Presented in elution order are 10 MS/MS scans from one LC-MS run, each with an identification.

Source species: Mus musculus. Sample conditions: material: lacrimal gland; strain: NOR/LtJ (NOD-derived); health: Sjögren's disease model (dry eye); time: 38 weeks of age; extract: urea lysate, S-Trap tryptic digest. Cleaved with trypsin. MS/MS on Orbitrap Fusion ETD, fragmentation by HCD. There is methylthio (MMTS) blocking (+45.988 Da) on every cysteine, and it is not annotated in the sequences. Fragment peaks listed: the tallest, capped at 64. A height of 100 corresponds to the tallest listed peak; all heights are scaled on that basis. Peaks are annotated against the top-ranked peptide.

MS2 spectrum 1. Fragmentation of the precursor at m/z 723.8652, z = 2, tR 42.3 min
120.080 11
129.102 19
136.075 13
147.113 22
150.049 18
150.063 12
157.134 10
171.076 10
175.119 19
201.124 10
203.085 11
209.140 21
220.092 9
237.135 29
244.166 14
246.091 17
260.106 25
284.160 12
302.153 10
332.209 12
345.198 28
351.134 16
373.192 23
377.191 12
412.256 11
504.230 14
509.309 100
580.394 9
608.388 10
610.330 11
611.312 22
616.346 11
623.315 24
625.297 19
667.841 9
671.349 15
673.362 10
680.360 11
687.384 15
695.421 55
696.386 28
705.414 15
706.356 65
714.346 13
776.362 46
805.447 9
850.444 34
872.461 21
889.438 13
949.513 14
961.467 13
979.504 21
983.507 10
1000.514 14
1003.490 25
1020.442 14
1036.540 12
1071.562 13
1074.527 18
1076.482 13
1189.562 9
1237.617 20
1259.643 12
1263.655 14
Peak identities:
y1: 147.113
y2: 244.166
y7: 776.362
y8: 889.438
y9: 1003.490
y10: 1074.527
b2: 201.124
y1-H2O: 129.102
b3-H2O: 284.160
Candidate: LSTAANIGQMDTPK (probable)
Precursor mass error: -1.8 ppm

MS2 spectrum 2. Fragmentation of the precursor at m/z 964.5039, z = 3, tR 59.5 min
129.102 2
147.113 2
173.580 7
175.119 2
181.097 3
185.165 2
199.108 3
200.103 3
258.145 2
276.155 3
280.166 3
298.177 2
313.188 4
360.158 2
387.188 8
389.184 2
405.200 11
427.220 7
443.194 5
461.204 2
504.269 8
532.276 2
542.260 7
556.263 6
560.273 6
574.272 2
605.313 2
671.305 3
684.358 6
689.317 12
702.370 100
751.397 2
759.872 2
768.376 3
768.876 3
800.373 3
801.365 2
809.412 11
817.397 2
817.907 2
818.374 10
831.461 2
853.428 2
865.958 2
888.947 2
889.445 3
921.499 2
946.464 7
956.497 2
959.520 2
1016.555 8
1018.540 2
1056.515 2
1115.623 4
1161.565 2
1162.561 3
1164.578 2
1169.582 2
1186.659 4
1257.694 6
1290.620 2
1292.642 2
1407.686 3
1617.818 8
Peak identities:
y1: 175.119
y9: 1016.555
y10: 1115.623
y11: 1186.659
y12: 1257.694
b9: 1169.582
b11: 1407.686
b12++: 768.376
b13++: 817.907
b14++: 853.428
b15++: 888.947
a2: 185.165
b12++ 13C: 768.876
b15++ 13C: 889.445
Candidate: LVQYDHHYLHTQVAAVGQEPLLFGR (probable)
Precursor mass error: +0.7 ppm
Probably mixed in: QAIPLDQNEGIYVQDVK/2 at m/z 965.50, with y1 147.113, b2 200.103, b3 313.188, y6 751.397, y11 1292.642, y14 1617.818

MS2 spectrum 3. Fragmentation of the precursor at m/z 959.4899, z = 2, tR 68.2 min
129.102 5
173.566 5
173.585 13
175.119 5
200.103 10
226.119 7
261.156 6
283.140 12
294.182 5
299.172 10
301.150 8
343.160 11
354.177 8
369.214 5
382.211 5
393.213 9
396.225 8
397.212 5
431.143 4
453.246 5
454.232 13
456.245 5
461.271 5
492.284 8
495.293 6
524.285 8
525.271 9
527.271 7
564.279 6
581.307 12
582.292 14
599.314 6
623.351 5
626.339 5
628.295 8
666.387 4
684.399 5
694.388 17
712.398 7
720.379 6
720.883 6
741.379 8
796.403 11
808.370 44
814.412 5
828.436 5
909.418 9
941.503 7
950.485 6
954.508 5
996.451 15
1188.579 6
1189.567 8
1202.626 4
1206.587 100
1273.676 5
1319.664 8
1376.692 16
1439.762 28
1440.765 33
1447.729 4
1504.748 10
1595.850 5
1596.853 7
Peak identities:
y2: 261.156
y4: 461.271
y7: 808.370
y8: 909.418
y9: 996.451
y11: 1206.587
y12: 1319.664
y13: 1376.692
y14: 1447.729
y15: 1504.748
b2: 200.103
b3: 301.150
b7: 599.314
b8: 712.398
y1-H2O: 129.102
y11-H2O: 1188.579
y11-NH3: 1189.567
b3-H2O: 283.140
b4-H2O: 396.225
b4-NH3: 397.212
b5-H2O: 453.246
b5-NH3: 454.232
b6-H2O: 524.285
b6-NH3: 525.271
b7-H2O: 581.307
b7-NH3: 582.292
b8-H2O: 694.388
parent-H2O++: 950.485
internal LGAG: 299.172
Candidate: QATLGAGLPISTPCTTVNK (confident)
Precursor mass error: -2.5 ppm
Probably mixed in: QPIAVSSMPQQIGVPTSSLTQVVHSAGR/3 at m/z 959.18, with y1 175.119, b2 226.119, y5 527.271, y6 626.339, b8 814.412, y9 954.508, y14 1439.762, y16 1595.850

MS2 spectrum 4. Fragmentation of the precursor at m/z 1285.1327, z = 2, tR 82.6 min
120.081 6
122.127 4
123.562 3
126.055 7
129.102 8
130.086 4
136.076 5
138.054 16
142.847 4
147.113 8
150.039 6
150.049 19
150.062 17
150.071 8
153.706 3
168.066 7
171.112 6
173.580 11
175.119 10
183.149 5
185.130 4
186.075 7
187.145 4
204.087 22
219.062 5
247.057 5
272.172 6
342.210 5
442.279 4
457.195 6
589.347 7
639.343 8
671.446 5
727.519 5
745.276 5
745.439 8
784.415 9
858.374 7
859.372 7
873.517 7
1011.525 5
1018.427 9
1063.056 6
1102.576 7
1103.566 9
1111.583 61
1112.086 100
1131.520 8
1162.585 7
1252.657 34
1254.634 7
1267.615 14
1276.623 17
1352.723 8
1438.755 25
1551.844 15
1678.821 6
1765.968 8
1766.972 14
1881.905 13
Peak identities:
y1: 175.119
y2: 272.172
y4: 442.279
y5: 589.347
y7: 745.439
y12: 1252.657
y14: 1438.755
y15: 1551.844
y17: 1765.968
y20++: 1063.056
y21++: 1111.583
b2: 247.057
b9: 1018.427
b10: 1131.520
y21-H2O++: 1102.576
a2: 219.062
parent-NH3++: 1276.623
internal PPMM: 457.195
immonium F: 120.081
y21++ 13C: 1112.086
y17 13C: 1766.972
Candidate: CPTPPMMTLISVGGQHQGVFGLPR (confident)
Precursor mass error: +1.4 ppm

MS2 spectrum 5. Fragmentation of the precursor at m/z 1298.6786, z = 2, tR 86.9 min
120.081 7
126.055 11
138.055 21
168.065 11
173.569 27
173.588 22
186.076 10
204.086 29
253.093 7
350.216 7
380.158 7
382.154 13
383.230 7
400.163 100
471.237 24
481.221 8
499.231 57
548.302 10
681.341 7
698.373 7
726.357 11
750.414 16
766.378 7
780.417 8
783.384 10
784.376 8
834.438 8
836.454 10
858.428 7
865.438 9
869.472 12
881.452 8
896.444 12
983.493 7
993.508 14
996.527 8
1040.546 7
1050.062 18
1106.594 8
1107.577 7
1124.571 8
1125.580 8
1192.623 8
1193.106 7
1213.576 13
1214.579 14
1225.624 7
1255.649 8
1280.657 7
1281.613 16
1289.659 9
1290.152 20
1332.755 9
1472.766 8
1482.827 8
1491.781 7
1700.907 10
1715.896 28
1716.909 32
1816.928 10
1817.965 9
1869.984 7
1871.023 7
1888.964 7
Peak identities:
y6: 750.414
y7: 865.438
y8: 993.508
y9: 1106.594
y11: 1332.755
y15: 1715.896
y16: 1816.928
b3: 400.163
b4: 499.231
b7: 780.417
b8: 881.452
y17-H2O: 1869.984
y19-H2O++: 1040.546
b3-H2O: 382.154
b4-H2O: 481.221
b14-H2O: 1472.766
a4: 471.237
parent-H2O++: 1289.659
parent-NH3++: 1290.152
internal DH: 253.093
internal PLAT: 383.230
immonium F: 120.081
y15 13C: 1716.909
Candidate: FDHVPLATPNGDILIQDLSFEVR (probable)
Precursor mass error: +3.6 ppm
Probably mixed in: VIHDNFGIVEGLMTTVHAITATQK/2 at m/z 1298.18, with b3 350.216, y5 548.302, b6 726.357, b7 783.384, b10 1124.571

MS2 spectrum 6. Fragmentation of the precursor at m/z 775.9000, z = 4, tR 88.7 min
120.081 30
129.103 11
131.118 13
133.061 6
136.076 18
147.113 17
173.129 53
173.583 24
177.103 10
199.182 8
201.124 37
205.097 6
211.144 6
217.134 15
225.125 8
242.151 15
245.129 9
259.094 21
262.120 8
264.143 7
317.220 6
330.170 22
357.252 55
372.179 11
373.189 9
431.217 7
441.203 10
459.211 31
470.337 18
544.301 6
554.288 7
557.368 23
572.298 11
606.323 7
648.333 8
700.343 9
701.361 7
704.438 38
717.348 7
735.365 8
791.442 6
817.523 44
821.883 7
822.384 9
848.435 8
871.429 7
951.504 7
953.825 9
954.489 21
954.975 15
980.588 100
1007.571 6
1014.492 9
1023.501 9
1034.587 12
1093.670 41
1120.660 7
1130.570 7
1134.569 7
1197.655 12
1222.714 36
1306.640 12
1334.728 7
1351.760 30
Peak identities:
y1: 147.113
y3: 317.220
y9: 1034.587
y10: 1197.655
y11: 1334.728
y17++: 954.975
y18++: 1023.501
y20++: 1130.570
y25+++: 953.825
b2: 242.151
y1-H2O: 129.103
y18-H2O++: 1014.492
b2-NH3: 225.125
immonium F: 120.081
immonium Y: 136.076
Candidate: IQPFQNLTLHPACSGLHYSLQLFEGLK (probable)
Precursor mass error: +1.1 ppm
Probably mixed in: SLEEIYLFSLPIK/2 at m/z 776.44, with b2 201.124, b3 330.170, y3 357.252, b4 459.211, y4 470.337, y5 557.368, b5 572.298, y6 704.438, y7 817.523, y8 980.588, y9 1093.670, y10 1222.714, y11 1351.760

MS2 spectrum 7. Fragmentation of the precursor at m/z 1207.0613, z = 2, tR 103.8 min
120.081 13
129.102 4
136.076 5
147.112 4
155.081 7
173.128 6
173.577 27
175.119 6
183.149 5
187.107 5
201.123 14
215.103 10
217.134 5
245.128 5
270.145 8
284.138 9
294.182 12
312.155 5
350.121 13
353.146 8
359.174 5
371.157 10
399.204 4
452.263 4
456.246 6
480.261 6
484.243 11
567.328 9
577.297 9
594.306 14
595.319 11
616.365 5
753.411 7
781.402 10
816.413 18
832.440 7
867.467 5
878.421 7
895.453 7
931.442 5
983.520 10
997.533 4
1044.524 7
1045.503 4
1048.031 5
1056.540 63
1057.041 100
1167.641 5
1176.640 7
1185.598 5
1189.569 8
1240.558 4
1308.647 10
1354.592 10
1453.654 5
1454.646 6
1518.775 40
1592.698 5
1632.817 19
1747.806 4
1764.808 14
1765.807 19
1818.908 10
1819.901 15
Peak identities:
y1: 147.112
y5: 616.365
y7: 832.440
y10: 1240.558
y11: 1354.592
y12: 1453.654
y15: 1764.808
b2: 215.103
y1-H2O: 129.102
b4-H2O: 371.157
b5-H2O: 484.243
a2: 187.107
immonium F: 120.081
y12 13C: 1454.646
y15 13C: 1765.807
Candidate: DVSSLFPDVVNCMQTDNLELK (probable)
Precursor mass error: +2.9 ppm
Probably mixed in: GPFPPVWNPITYLDNNNLWR/2 at m/z 1207.11, with b2 155.081, y1 175.119, b4 399.204, b7 781.402, y6 816.413, b8 895.453, y7 931.442, y8 1044.524, y12 1518.775, y13 1632.817, y14 1818.908

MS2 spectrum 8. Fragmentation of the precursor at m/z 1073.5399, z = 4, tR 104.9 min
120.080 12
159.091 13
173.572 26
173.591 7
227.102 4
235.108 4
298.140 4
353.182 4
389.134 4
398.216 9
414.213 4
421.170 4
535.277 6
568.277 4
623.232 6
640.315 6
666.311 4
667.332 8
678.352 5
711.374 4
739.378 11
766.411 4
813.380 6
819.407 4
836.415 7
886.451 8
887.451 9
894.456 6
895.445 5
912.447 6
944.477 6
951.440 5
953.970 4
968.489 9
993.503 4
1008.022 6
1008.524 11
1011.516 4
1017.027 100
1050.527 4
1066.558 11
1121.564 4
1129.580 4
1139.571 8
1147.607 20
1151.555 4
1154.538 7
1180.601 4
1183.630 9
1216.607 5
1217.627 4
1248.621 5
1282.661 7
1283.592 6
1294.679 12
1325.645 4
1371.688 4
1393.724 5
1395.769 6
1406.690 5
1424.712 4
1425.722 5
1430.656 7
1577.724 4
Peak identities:
y3: 398.216
y4: 535.277
y5: 666.311
y7: 836.415
y10: 1147.607
y11: 1294.679
y12: 1393.724
y17++: 968.489
y18++: 1017.027
y18+++: 678.352
y19++: 1066.558
y19+++: 711.374
y21++: 1180.601
b9: 813.380
b10: 912.447
b11: 1011.516
b12: 1139.571
b13: 1325.645
b14: 1424.712
y7-NH3: 819.407
y10-H2O: 1129.580
y18-H2O++: 1008.022
y18-NH3++: 1008.524
y26-NH3++: 1425.722
b11-H2O: 993.503
b12-H2O: 1121.564
b14-H2O: 1406.690
internal PE: 227.102
internal SF: 235.108
internal PEA: 298.140
internal PPAS: 353.182
internal VQW: 414.213
internal SFAD: 421.170
immonium F: 120.080
immonium W: 159.091
Candidate: GSTPEAAAQVVQWVSFADSDIVPPASTWVFPTLGIMHHNK (probable)
Precursor mass error: +2.3 ppm

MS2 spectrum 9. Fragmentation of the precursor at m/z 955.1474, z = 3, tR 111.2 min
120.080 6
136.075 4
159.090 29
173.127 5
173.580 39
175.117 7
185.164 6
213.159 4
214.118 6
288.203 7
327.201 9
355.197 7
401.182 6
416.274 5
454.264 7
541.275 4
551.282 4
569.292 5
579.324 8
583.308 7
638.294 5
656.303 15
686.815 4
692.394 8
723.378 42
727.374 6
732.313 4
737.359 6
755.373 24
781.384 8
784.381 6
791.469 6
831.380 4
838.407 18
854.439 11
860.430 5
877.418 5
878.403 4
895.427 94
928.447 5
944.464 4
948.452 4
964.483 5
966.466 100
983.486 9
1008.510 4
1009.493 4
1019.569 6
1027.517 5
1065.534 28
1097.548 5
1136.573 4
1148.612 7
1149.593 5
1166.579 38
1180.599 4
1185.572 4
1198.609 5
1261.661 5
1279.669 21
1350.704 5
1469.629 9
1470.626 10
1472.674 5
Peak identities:
y6: 692.394
y7: 791.469
y9: 1019.569
y10: 1148.612
y11: 1279.669
y12: 1350.704
b2: 213.159
b10: 1097.548
b11: 1198.609
y11-H2O: 1261.661
b11-H2O: 1180.599
a2: 185.164
immonium F: 120.080
immonium W: 159.090
Candidate: VIPSHTSFLDTWEAMEDLVFEGLVK (probable)
Precursor mass error: +1.9 ppm

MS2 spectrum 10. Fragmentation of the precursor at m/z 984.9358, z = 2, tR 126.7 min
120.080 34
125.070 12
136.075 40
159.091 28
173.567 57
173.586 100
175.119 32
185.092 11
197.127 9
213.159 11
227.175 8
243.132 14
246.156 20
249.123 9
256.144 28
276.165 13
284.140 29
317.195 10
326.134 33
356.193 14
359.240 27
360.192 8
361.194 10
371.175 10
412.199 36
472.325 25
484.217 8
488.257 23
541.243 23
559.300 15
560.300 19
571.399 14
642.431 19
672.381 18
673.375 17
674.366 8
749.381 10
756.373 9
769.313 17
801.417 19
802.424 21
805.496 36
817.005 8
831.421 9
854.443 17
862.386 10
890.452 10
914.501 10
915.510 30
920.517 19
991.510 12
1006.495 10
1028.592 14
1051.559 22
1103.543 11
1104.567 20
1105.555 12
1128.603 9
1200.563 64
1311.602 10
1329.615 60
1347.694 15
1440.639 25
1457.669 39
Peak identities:
y1: 175.119
y2: 246.156
y3: 359.240
y4: 472.325
y5: 571.399
y6: 642.431
y7: 805.496
y8: 920.517
y9: 1051.559
y10: 1200.563
y11: 1329.615
y12: 1457.669
b3: 326.134
b6: 769.313
y11-H2O: 1311.602
y12-NH3: 1440.639
y14-NH3++: 862.386
internal VI: 213.159
internal IL: 227.175
internal PW-CO: 256.144
internal PW: 284.140
internal PWQ: 412.199
internal PWQE: 541.243
immonium Y: 136.075
immonium W: 159.091
Candidate: [Acetyl]-ADPWQECMDYAVILAR (confident)
Precursor mass error: -0.5 ppm
Probably mixed in: VGAGAPVYM[Oxidation]AAVLEYLTAEILELAGNAAR/3 at m/z 983.85, with y3 317.195, b5 356.193, y5 488.257, y7 672.381, y8 801.417, y9 914.501